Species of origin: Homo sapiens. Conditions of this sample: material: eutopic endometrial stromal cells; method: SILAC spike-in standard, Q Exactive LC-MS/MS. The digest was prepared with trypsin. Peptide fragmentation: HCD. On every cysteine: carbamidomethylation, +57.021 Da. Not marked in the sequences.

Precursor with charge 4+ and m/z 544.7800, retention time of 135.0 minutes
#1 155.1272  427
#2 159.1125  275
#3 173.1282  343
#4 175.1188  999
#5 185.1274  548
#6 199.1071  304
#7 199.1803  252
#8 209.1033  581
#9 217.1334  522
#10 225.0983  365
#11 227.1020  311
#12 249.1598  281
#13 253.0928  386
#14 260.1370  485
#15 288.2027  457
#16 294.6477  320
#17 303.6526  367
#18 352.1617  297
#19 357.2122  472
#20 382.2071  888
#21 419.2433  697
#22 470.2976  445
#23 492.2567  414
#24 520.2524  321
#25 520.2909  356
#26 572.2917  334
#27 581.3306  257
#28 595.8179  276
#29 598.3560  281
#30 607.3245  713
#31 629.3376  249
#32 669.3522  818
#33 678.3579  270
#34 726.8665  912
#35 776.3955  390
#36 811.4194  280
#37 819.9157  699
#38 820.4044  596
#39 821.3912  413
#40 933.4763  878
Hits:
- QSLAHSVDFTRPGTASTMLR at M+1 (probable)
Mods: none
Formula: C92H151N29O30S
Monoisotopic mass: 2174.0902 Da
Explained intensity: 60%
Source protein: LisH domain-containing protein ARMC9 (ARMC9, Q7Z3E5)
Organism: Homo sapiens
Order taken from the database: Q1-H5, T10-R11, P12-T14
Ion assignments:
175.12 → y1
185.13 → LA internal
209.10 → AH internal
225.10 → HS internal
260.14 → b5-H2O++
288.20 → y2
303.65 → b6-H2O++
382.21 → b4-H2O
419.24 → y3
520.25 → b5-NH3
520.29 → y4
595.82 → y11++
607.32 → y5
669.35 → y12++
678.36 → y6
726.87 → y13++
776.40 → y14++
819.92 → y15++
933.48 → y9